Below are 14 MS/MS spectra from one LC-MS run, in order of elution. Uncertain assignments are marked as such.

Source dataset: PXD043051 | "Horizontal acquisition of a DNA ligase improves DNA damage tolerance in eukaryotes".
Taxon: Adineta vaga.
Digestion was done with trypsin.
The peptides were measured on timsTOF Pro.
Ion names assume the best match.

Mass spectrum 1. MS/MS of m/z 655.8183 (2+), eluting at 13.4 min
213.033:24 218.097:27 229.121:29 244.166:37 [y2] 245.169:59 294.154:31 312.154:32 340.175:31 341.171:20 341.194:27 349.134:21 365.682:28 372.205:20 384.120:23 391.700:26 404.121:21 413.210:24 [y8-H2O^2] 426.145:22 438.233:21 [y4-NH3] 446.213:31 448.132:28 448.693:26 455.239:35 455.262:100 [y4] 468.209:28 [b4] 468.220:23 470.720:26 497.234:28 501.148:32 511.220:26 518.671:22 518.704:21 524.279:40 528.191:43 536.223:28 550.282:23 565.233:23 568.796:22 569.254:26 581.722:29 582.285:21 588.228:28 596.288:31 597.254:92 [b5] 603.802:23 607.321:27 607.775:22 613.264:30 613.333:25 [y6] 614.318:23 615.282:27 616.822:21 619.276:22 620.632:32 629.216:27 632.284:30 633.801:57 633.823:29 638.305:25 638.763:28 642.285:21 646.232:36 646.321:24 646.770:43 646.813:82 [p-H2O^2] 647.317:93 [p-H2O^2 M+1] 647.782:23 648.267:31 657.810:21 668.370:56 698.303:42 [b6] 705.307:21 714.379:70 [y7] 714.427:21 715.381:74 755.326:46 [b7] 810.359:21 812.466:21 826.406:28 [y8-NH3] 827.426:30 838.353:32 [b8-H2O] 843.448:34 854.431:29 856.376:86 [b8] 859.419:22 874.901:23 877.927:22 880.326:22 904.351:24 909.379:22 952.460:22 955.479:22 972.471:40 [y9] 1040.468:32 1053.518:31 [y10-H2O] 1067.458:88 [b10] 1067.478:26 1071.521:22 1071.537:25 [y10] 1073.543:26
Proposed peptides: {"QE[-18.0106]VEETGTPNPK": "good"}
Precursor error: +5.4 ppm

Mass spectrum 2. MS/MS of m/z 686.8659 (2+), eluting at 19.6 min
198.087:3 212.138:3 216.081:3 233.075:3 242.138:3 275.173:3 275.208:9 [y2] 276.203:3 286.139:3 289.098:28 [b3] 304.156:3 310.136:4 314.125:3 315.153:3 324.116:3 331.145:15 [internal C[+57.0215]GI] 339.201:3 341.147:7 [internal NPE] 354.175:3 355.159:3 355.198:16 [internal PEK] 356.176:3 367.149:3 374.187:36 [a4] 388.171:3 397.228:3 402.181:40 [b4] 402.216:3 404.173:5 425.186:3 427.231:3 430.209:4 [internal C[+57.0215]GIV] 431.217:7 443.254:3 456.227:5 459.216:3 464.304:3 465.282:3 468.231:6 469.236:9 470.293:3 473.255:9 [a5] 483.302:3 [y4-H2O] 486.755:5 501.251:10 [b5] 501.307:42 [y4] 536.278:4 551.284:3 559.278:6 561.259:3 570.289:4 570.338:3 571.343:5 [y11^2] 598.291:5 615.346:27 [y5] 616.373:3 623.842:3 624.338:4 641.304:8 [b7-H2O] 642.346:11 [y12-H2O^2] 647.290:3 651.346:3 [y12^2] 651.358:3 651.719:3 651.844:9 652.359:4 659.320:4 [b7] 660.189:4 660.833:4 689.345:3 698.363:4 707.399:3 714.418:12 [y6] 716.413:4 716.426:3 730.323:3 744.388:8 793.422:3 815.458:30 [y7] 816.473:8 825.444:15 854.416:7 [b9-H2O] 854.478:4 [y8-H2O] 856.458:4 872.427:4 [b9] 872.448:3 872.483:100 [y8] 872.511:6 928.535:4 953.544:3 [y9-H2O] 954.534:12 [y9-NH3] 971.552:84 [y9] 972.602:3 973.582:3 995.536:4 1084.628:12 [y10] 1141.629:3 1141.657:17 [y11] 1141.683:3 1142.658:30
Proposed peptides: {"AC[+57.0215]GIVGTVNPEKK": "firm"}
Precursor error: -0.6 ppm

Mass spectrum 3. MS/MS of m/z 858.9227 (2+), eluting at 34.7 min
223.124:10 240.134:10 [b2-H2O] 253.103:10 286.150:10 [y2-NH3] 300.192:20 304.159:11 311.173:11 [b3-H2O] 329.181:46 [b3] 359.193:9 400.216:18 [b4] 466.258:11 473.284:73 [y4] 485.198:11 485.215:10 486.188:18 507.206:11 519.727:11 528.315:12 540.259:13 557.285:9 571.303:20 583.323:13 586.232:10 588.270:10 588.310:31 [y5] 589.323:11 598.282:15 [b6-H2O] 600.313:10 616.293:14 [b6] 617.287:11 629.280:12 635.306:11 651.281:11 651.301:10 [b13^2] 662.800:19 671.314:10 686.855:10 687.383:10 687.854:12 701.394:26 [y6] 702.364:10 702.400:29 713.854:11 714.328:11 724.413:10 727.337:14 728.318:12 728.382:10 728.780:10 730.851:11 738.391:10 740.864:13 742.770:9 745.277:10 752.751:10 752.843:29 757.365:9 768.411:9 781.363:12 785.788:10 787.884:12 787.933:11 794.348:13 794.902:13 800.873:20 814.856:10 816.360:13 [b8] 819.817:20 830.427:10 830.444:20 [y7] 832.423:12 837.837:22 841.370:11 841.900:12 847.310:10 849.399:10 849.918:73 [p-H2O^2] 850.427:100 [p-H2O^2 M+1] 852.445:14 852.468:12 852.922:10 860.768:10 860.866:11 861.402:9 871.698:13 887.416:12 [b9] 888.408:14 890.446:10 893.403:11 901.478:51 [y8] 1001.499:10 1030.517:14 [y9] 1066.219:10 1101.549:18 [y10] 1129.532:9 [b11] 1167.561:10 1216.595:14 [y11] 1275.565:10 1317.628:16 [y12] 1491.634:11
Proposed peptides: {"EKAATDAEAELN[+0.9840]GLQR": "firm"}
Precursor error: -1.0 ppm; Source protein: Tropomyosin (EDS130_LOCUS1051, A0A813N2Z0)

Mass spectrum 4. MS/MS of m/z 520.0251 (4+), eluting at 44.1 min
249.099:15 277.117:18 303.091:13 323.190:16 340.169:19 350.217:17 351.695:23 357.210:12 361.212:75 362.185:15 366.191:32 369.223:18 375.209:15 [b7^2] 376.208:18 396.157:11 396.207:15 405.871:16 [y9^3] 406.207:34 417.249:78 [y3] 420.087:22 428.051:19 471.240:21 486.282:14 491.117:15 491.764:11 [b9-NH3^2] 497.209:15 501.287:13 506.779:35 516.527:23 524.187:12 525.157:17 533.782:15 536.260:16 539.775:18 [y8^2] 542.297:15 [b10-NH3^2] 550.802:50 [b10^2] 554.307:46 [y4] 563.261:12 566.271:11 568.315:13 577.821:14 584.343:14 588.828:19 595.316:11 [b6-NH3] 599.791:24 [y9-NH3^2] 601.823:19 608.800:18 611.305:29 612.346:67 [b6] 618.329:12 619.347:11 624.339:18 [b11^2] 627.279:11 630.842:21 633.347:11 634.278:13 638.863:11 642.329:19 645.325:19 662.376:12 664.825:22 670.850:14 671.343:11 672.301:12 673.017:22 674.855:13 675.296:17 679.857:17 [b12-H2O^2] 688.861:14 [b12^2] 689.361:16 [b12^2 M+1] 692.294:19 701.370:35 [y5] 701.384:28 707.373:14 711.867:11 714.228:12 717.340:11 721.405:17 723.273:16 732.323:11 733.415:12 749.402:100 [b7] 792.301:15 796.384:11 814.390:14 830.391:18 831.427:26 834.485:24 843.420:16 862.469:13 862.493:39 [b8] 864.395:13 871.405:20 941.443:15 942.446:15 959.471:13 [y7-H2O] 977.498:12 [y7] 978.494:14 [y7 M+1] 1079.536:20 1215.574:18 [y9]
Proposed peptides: {"AIRP[+15.9949]TGHLHTFEFHELR": "tentative", "AIRPTGH[+15.9949]LHTFEFHELR": "speculative"}
The fragments leave the site open.

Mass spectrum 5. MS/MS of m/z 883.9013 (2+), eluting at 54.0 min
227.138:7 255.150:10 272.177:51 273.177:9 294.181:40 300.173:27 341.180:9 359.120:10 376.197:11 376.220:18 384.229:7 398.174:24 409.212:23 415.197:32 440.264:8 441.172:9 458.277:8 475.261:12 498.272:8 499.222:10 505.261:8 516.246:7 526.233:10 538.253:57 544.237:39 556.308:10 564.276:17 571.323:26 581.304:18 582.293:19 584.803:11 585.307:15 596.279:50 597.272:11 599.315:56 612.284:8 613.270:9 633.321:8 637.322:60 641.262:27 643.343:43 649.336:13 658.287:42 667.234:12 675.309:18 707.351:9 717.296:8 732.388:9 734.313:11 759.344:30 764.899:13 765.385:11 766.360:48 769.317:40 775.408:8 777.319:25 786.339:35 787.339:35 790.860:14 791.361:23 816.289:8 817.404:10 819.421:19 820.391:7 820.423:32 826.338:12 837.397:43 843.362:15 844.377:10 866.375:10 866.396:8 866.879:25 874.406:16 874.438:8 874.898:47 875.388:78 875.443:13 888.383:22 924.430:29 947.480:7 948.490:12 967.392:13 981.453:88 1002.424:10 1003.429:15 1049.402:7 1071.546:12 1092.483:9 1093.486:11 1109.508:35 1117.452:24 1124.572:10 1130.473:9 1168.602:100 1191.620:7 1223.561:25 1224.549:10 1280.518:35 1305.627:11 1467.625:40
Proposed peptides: not identified

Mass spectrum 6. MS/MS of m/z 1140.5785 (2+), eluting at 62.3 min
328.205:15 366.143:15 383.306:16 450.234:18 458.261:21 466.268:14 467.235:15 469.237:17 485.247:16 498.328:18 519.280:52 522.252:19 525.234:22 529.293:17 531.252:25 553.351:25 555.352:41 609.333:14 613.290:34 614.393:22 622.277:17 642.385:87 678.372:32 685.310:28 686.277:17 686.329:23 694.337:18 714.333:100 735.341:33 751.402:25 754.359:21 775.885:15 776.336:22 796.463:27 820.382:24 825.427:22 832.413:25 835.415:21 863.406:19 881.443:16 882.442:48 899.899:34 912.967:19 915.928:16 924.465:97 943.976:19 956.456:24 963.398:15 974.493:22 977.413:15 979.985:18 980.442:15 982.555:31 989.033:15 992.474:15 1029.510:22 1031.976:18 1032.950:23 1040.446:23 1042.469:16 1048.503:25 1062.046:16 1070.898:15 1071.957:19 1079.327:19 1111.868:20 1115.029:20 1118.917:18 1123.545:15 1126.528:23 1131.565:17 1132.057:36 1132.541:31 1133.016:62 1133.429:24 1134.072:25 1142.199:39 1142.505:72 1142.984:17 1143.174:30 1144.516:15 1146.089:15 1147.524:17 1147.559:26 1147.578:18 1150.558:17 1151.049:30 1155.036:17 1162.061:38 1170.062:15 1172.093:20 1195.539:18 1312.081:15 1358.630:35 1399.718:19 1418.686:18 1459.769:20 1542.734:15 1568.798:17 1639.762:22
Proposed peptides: unassigned

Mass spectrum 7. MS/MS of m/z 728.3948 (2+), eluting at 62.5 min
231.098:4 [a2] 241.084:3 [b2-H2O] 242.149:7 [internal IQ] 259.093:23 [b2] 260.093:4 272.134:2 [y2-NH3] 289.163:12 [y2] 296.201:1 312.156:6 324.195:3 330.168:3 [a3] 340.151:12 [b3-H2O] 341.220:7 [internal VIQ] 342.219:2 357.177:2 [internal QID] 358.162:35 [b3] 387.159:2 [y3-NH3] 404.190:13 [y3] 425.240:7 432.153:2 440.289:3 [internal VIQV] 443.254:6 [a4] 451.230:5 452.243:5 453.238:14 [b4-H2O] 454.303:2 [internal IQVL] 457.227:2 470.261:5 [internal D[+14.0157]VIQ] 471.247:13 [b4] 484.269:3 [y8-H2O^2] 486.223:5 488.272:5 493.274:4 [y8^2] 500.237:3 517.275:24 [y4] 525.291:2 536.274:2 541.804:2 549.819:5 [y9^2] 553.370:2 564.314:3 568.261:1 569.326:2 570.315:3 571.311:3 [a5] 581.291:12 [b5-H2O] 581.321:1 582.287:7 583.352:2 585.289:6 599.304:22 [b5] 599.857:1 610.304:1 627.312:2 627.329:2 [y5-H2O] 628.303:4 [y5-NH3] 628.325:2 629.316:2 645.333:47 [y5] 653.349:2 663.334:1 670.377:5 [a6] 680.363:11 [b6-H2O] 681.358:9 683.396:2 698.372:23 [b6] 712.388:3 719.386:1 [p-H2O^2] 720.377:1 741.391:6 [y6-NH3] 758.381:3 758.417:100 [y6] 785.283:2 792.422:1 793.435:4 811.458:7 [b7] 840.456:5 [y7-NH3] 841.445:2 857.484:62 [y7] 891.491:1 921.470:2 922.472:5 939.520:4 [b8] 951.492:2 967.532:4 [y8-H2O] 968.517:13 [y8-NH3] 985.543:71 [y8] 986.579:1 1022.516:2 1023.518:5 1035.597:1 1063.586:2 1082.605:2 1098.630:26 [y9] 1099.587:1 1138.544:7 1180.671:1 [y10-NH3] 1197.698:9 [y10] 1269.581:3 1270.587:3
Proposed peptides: {"ED[+14.0157]VIQVLQIDNR": "tentative", "E[+14.0157]DVIQVLQIDNR": "speculative"}
The fragments leave the site open.

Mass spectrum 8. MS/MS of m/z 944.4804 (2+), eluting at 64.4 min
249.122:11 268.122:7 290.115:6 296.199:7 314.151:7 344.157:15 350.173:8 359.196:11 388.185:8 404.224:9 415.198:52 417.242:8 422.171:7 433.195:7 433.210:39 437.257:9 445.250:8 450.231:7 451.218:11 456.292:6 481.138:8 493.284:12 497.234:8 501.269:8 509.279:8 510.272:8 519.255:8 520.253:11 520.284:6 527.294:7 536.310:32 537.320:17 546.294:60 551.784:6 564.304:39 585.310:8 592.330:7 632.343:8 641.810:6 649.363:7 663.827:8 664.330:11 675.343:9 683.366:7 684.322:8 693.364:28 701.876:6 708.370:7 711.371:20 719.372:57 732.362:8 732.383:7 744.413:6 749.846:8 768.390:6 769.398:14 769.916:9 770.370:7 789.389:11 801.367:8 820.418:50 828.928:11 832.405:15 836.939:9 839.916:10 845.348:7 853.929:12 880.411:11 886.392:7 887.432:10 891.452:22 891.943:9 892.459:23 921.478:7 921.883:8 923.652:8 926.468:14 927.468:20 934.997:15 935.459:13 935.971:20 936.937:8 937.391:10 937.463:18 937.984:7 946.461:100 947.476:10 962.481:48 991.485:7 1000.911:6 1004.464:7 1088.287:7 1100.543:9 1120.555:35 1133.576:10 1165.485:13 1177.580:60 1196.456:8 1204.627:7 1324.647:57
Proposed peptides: no confident match

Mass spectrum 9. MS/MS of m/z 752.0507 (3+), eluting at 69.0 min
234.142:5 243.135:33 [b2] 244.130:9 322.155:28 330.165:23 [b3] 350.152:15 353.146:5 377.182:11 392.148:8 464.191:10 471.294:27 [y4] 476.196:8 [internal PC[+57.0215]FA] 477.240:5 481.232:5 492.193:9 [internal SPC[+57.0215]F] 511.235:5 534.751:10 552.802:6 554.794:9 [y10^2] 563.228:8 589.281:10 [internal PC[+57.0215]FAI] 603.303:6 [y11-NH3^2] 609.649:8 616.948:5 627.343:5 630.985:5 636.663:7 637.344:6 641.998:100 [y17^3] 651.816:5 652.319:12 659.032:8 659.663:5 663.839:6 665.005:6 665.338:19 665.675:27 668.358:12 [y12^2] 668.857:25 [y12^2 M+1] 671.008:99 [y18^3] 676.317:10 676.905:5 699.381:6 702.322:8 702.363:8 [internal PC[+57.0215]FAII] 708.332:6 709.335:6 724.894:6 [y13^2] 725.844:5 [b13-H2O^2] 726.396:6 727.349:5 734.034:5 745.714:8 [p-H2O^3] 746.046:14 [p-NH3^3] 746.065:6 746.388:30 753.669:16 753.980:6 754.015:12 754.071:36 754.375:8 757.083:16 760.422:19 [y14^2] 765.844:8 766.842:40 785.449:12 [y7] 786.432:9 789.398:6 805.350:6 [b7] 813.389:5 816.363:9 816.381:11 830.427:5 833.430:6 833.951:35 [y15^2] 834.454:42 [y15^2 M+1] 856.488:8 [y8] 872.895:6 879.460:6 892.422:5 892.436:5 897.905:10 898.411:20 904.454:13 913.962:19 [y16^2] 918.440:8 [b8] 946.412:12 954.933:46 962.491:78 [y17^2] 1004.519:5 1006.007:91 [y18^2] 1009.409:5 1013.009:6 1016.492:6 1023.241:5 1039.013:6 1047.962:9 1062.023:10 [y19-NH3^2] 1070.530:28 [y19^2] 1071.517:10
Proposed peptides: {"LESPC[+57.0215]FAIINHDASNLPNLK at M+1": "firm"}

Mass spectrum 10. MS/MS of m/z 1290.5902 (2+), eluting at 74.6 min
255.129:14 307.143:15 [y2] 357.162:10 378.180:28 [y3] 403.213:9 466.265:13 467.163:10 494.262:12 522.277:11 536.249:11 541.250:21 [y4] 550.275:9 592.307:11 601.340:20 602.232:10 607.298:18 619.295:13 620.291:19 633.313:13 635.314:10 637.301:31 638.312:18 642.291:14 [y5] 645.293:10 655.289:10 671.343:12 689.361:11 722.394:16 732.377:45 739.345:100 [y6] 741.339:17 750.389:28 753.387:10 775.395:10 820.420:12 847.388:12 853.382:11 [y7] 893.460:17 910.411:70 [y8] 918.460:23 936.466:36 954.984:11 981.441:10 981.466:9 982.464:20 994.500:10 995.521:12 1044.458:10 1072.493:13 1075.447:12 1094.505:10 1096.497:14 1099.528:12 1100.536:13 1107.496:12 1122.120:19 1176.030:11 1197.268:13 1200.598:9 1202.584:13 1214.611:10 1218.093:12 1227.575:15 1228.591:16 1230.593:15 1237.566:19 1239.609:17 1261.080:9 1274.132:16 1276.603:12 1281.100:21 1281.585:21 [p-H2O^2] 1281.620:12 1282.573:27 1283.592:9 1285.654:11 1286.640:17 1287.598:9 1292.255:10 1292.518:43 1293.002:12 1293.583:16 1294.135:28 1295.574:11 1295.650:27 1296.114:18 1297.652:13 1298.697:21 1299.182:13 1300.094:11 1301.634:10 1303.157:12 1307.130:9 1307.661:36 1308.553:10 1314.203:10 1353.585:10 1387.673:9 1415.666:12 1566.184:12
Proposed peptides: {"TVIYGSIWYQ[+0.9840]GEANSGNPTYAC[+57.0215]K": "speculative", "TVIYGSIWYQGEAN[+0.9840]SGNPTYAC[+57.0215]K": "speculative", "TVIYGSIWYQGEANSGNPTYAC[+57.0215]K at M+1": "speculative"}
The 1 Da shift has two readings: isotope or deamidation.

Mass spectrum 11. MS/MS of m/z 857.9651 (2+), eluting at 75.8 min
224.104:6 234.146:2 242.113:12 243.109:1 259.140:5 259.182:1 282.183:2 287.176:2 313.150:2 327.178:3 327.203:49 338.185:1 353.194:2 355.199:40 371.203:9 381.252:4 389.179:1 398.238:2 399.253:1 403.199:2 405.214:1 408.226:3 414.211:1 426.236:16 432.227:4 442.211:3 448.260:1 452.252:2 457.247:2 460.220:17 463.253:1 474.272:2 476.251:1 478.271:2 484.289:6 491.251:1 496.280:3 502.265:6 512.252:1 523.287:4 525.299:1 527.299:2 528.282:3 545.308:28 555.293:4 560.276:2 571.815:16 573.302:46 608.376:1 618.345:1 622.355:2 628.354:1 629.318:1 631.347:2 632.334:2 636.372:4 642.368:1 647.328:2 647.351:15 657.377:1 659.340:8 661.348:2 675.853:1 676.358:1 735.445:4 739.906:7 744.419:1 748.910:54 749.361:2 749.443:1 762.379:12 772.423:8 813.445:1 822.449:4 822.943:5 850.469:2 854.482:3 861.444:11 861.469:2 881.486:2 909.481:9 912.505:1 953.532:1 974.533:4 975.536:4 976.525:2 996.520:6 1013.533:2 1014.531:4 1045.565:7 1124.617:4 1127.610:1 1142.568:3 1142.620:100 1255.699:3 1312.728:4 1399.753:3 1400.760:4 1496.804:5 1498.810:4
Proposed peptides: no reliable match

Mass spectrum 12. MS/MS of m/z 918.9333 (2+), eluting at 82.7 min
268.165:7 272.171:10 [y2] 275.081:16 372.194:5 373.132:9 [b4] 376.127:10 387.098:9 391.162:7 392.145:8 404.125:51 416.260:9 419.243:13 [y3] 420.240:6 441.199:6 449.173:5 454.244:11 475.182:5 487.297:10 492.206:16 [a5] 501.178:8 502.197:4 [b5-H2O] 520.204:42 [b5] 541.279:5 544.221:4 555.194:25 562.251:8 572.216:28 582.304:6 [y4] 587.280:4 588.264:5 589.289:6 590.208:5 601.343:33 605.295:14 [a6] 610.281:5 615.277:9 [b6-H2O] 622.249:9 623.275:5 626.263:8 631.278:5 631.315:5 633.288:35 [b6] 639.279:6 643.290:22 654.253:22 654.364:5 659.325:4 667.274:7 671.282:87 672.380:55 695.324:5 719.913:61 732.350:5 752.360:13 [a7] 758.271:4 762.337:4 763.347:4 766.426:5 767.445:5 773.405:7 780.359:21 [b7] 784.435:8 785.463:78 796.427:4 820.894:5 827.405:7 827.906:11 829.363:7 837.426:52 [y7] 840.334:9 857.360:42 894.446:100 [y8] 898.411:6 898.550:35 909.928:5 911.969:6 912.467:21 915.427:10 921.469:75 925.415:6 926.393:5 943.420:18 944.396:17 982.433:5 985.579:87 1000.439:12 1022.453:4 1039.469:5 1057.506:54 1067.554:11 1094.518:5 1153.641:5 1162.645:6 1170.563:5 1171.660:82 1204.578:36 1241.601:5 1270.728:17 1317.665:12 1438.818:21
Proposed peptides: {"AGDEFLFC[+57.0215]GPGTYFPR at M+3": "good"}

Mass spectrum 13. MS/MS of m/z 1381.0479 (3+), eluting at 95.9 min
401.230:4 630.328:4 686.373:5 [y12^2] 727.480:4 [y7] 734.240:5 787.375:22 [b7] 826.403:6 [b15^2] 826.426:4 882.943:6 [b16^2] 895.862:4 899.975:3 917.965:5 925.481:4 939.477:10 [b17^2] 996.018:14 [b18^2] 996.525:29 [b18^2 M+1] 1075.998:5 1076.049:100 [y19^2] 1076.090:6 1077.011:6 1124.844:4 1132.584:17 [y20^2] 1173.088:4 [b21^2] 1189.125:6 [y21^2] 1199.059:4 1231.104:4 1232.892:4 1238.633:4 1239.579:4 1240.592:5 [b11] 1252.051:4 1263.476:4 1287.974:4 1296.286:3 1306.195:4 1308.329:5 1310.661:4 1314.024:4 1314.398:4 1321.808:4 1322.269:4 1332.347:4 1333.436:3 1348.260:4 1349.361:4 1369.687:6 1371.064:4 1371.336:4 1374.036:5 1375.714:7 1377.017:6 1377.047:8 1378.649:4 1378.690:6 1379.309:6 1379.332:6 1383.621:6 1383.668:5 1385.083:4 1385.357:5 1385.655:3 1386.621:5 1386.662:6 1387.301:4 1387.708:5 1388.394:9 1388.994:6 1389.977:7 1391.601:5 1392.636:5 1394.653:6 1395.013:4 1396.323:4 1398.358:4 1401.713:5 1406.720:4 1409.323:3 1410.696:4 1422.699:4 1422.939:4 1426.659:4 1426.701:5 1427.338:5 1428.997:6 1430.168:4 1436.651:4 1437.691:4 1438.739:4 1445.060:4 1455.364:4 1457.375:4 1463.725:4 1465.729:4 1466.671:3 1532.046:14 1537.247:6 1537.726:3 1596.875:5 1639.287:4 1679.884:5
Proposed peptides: {"ESLDDKVPE[+14.0157]VNPNAELILPPC[+57.0215]PISQQESNWPLLAVSK": "speculative", "ESLDDKVPEVNPNAE[+14.0157]LILPPC[+57.0215]PISQQESNWPLLAVSK": "speculative"}
The fragments leave the site open.

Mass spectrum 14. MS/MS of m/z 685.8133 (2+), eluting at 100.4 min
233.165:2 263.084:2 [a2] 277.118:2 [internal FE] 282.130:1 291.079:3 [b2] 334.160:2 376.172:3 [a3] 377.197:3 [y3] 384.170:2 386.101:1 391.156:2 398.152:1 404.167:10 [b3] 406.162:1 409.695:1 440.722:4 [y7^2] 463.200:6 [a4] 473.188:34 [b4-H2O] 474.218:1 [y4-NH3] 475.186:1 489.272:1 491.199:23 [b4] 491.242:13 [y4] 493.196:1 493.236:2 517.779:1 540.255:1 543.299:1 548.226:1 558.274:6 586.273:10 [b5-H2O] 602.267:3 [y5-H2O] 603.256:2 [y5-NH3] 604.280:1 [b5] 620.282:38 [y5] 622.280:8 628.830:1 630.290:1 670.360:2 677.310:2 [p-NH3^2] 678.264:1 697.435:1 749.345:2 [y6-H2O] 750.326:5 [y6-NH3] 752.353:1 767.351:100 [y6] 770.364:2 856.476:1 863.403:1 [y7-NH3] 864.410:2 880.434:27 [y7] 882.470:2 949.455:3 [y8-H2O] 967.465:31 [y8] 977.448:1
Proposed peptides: {"C[+39.9949]FLSLFENMAR": "fair"}